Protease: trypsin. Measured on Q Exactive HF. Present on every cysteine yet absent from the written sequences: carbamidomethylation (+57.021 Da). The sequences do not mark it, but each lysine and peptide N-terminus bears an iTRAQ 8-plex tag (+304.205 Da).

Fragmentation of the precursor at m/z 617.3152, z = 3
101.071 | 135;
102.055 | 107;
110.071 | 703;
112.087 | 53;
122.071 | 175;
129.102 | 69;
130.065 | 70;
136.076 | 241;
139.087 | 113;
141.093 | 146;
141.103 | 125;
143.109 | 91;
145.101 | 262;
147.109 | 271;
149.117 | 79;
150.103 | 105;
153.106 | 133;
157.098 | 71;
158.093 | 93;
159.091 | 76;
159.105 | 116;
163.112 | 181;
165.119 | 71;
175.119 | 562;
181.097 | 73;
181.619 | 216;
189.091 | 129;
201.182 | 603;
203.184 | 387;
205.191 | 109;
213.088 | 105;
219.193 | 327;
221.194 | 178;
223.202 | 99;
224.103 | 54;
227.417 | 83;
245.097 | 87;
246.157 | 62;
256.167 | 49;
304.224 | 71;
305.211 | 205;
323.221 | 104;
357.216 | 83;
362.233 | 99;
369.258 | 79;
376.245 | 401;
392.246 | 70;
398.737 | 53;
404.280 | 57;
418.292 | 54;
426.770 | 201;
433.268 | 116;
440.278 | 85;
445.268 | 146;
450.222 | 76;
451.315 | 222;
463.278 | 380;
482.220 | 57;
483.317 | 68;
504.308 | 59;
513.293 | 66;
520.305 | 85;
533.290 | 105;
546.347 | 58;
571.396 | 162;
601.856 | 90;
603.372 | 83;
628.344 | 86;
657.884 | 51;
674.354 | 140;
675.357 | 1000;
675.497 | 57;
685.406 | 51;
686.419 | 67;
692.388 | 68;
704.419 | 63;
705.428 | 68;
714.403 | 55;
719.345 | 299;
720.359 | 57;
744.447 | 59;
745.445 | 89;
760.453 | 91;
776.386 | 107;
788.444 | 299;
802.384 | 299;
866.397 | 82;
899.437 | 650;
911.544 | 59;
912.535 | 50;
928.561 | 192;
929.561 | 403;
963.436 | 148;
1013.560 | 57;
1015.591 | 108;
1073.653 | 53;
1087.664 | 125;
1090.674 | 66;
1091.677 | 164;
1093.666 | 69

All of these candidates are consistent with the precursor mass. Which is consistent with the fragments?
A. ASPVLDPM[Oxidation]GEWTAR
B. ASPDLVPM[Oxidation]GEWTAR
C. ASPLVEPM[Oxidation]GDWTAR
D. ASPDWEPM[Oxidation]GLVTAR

ASPDLVPM[Oxidation]GEWTAR, listed as B.

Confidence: 99%
Fragment ions: imm. E at 102.055; imm. R-NH3 at 112.087; y1-NH3 at 158.093; imm. W at 159.091; y1 at 175.119; y2 at 246.157; whole tag at 305.211; b1 at 376.245; b2-H2O at 445.268; y8-CH4SO 2+ at 450.222; b2 at 463.278; y8 2+ at 482.220; y4 at 533.290; b4 at 675.357; y6 at 719.345; a5 at 760.453; b5 at 788.444; y7-CH4SO at 802.384; y7 at 866.397; y8-CH4SO at 899.437; y8 at 963.436